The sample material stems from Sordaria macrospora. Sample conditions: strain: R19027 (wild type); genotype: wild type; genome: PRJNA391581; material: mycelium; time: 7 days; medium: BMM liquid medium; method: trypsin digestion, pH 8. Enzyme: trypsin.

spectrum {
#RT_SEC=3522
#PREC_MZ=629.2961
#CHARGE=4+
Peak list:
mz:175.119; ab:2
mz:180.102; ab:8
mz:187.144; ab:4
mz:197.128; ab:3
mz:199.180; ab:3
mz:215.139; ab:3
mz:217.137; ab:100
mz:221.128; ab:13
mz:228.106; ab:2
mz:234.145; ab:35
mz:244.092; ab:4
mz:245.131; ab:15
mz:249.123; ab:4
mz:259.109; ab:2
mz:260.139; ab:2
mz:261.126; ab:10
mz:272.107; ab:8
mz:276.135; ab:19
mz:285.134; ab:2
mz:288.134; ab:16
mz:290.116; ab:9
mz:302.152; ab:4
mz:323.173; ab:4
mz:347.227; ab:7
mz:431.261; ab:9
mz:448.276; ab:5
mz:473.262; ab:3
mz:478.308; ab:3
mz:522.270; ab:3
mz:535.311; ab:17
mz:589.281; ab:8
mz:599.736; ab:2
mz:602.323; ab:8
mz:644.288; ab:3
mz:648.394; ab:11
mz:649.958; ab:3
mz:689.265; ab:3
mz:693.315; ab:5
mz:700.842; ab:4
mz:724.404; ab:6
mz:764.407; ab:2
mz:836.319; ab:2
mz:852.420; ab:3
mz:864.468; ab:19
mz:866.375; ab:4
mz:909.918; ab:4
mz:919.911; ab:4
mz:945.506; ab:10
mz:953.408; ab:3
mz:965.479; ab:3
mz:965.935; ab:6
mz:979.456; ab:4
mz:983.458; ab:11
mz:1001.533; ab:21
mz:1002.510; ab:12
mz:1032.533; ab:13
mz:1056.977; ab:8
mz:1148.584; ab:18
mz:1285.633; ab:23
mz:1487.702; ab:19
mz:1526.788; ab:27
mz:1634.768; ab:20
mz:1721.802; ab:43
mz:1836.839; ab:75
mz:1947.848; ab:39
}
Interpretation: IMGTFQDSFSDHFHSEISTISK
Estimated probability: 99%
Mods: none; Calculated monoisotopic mass: 2513.1533 Da; Error: +0.8 ppm; Cleavages seen: 16 of 21; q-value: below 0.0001; Source protein: Hemerythrin-like domain-containing protein (SMACR_01557, A0A8S8ZWT3); Residues: 176-197; Species: Sordaria macrospora; Measured neutral mass: 2513.155 Da
Ions assigned:
* 217.137 = a2+
* 1836.839 = y16+
* 1721.802 = y15+
* 1947.848 = y17-NH3+
* 234.145 = y2+
* 1285.633 = y11+
* 1001.533 = y9+
* 1634.768 = y14+
* 276.135 = FQ internal
* 1487.702 = y13+
* 864.468 = y8+
* 1148.584 = y10+
* 535.311 = y5+
* 245.131 = b2+
* 221.128 = TF-CO internal
* 648.394 = y6+
* 290.116 = MGT internal
* 272.107 = MGT-H2O internal
* 347.227 = y3+
* 448.276 = y4+
* 244.092 = QD internal
* 909.918 = y16-H2O++
* 249.123 = TF internal
* 700.842 = y12++
* 302.152 = b3+
* 187.144 = TI-CO internal
* 852.420 = y15-H2O++
* 215.139 = TI internal
* 197.128 = TI-H2O internal
* 285.134 = HF internal